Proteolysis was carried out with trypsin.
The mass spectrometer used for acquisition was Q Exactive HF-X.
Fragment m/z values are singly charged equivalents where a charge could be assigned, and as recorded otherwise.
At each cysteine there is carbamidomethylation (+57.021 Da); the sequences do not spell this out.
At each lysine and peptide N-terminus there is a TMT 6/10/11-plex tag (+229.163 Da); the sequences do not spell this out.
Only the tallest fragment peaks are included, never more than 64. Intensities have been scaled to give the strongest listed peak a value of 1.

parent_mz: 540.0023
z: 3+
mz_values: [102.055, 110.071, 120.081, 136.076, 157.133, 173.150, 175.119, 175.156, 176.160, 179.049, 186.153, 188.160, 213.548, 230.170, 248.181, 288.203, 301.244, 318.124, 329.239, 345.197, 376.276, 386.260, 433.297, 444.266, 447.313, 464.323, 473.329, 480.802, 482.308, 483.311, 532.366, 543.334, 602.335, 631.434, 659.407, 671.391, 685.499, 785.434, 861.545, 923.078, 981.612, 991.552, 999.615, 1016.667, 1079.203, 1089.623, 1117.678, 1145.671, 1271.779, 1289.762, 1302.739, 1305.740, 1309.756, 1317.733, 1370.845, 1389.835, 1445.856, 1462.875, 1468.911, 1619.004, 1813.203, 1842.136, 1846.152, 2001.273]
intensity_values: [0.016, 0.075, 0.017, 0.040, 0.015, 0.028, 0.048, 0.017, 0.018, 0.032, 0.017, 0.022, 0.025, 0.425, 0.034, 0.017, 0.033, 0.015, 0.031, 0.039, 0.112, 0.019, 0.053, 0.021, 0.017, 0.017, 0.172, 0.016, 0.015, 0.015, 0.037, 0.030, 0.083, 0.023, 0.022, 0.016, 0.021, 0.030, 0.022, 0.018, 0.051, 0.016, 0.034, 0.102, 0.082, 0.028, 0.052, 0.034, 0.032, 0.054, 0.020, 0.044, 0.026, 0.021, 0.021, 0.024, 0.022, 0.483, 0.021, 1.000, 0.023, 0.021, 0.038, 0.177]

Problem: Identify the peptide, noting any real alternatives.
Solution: VGTDKWPK (confident, 99%)

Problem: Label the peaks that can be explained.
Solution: 230.17 = tag ion; 301.24 = a1; 329.24 = b1; 376.28 = y1; 386.26 = b2; 473.33 = y2; 602.34 = b4; 659.41 = y3; 1016.67 = y4; 1117.68 = a6; 1145.67 = b6; 1289.76 = y7